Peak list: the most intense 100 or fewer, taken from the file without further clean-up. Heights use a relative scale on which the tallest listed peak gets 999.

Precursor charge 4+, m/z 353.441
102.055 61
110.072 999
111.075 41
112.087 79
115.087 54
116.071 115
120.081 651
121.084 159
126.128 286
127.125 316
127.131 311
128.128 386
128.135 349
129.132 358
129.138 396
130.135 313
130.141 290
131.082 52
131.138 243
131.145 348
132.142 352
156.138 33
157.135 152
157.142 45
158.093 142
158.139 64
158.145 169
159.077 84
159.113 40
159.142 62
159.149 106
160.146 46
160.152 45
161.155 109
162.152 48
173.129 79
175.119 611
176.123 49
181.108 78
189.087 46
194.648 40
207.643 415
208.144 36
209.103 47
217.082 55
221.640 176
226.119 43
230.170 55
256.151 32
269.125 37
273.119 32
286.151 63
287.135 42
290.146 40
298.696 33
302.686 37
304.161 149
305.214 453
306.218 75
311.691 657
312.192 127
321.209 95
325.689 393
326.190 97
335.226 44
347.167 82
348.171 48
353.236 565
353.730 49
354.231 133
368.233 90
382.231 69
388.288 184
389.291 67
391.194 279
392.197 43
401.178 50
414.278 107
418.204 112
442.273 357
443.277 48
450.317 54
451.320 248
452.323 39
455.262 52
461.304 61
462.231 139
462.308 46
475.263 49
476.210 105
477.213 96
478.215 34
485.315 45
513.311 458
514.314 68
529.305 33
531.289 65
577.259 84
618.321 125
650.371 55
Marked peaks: imm E = 102.06, imm H = 110.07, imm H iso1 = 111.08, imm R-NH3 = 112.09, reporter ion = 126.13, reporter ion = 127.13, reporter ion = 127.13, reporter ion = 128.13, reporter ion = 128.14, reporter ion = 129.13, reporter ion = 129.14, reporter ion = 130.14, reporter ion = 130.14, internal AS-CO = 131.08, reporter ion = 131.14, reporter ion = 131.15, reporter ion = 132.14, y1-NH3 = 158.09, internal AS = 159.08, y1 = 175.12, y1 iso1 = 176.12, internal AH-CO = 181.11, internal SE-CO = 189.09, internal AH = 209.10, internal SE = 217.08, b1^2+ = 221.64, y2-H2O = 286.15, y2-NH3 = 287.14, y2 = 304.16, intact tag = 305.21, intact tag iso1 = 306.22, b3^2+ = 325.69, b3^2+ iso1 = 326.19, b4^2+ = 382.23, y3 = 391.19, y3 iso1 = 392.20, a1 = 414.28, b1 = 442.27, b1 iso1 = 443.28, y4 = 462.23, b6^2+ = 475.26, a2 = 485.32, b2 = 513.31, b2 iso1 = 514.31, y5 = 577.26, b3 = 650.37
Suggested sequence: [+304.2071]-HAHIADASER (near certain, 99%)
Calculated monoisotopic mass: 1409.7336 Da
Bond coverage: 9 of 9
Neutral mass: 1409.735 Da
Residues whose order the peaks leave open: none

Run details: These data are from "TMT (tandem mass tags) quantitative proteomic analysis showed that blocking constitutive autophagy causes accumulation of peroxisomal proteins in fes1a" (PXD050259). Organism of origin: Arabidopsis thaliana. Experimental condition: material: seedlings; medium: MS solid medium. Enzymatic digestion was performed using trypsin. The peptide ions were fragmented by HCD; the mass spectrometer was Q Exactive HF.